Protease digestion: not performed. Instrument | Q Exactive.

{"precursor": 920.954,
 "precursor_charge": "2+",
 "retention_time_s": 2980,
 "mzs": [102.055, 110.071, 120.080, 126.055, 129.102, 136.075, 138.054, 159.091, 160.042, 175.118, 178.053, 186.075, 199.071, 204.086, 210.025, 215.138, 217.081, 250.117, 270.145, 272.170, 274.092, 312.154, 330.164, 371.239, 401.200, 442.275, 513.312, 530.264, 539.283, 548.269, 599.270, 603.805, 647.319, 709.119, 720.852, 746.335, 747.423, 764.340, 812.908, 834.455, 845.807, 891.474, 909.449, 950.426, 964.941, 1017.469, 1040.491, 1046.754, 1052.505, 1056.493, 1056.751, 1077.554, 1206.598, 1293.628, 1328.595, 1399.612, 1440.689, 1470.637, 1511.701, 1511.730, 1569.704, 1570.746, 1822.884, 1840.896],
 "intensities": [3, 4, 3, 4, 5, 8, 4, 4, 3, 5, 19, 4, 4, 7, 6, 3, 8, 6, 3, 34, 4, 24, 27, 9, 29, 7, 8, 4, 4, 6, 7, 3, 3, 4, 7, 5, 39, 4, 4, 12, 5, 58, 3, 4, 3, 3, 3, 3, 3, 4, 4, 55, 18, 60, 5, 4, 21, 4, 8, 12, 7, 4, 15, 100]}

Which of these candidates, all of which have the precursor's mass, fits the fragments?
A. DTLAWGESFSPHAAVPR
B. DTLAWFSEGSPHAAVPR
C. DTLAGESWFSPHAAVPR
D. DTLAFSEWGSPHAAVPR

Pick D, DTLAFSEWGSPHAAVPR. For the b and y ions, the match counts are 18 for A, 20 for B, 18 for C and 26 for D.

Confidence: 99%
Peak identities: E immonium at 102.055; H immonium at 110.071; F immonium at 120.080; W immonium at 159.091; y1 at 175.118; b2-H2O at 199.071; internal-TL at 215.138; b2 at 217.081; y2 at 272.170; b3-H2O at 312.154; b3 at 330.164; y3 at 371.239; b4 at 401.200; y4 at 442.275; y5 at 513.312; b5-H2O at 530.264; y10^2 at 539.283; b5 at 548.269; y11^2 at 603.805; y12^2 at 647.319; y13^2 at 720.852; b7-H2O at 746.335; y7 at 747.423; b7 at 764.340; y15^2 at 812.908; y8 at 834.455; y9 at 891.474; b8 at 950.426; y10 at 1077.554; y11 at 1206.598; y12 at 1293.628; b12 at 1328.595; b13 at 1399.612; y13 at 1440.689; y14 at 1511.730; precursor at 1840.896